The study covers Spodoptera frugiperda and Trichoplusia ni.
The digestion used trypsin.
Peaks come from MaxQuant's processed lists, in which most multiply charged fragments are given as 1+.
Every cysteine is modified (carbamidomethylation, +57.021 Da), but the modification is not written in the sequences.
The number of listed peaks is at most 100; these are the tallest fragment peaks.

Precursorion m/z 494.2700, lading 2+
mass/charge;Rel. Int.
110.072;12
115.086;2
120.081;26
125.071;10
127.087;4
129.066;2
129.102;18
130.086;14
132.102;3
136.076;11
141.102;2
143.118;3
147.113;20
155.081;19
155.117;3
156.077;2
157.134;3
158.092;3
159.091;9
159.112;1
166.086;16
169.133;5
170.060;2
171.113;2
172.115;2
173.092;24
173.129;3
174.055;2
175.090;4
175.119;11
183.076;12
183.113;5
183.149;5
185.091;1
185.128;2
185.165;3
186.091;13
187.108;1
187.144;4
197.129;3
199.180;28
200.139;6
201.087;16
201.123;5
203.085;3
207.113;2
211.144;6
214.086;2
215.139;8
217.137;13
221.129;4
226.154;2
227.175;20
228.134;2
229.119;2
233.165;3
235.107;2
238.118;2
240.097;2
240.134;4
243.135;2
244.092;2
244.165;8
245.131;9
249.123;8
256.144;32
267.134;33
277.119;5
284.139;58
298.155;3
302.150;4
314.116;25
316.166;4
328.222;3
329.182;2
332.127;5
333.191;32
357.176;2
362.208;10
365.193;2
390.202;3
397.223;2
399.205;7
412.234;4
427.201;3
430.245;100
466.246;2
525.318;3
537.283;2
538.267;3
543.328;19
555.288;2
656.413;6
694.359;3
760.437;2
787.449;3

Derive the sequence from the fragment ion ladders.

The precursor's neutral mass is 986.525 Da, given m/z 494.2700 and charge 2+.

The y series is read from the C-terminus and starts from water plus a proton (19.018):
y1 147.113: +128.095 = K
y2 333.191: +186.078 = W
y3 430.245: +97.054 = P
y4 543.328: +113.083 = L/I
y5 656.413: +113.085 = L/I
y6 787.449: +131.036 = M
From the last y ion up to MH+: 200.08 = a gap that fits A + E (order open)

b series, read from the N-terminus, starting from a proton (1.007):
b2 201.087: +200.080 = a gap that fits A + E (order open)
b3 332.127: +131.040 = M

Partial sequence: <200.080>MLLPWK. I and L are not distinguished.

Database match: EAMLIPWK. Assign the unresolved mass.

200.080 = EA (calculated 200.080)
Calculated mass 986.526 Da; observed 986.525 Da.

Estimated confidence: 99%
Peak labels:
| m/z | ion |
|---|---|
| 147.113 | y1 |
| 333.191 | y2 |
| 430.245 | y3 |
| 543.328 | y4 |
| 656.413 | y5 |
| 787.449 | y6 |
| 201.087 | b2 |
| 332.127 | b3 |
| 129.102 | y1-H2O |
| 130.086 | y1-NH3 |
| 316.166 | y2-NH3 |
| 412.234 | y3-H2O |
| 525.318 | y4-H2O |
| 183.076 | b2-H2O |
| 314.116 | b3-H2O |
| 427.201 | b4-H2O |
| 173.092 | a2 |
| 397.223 | IPW internal |
| 159.091 | immonium W |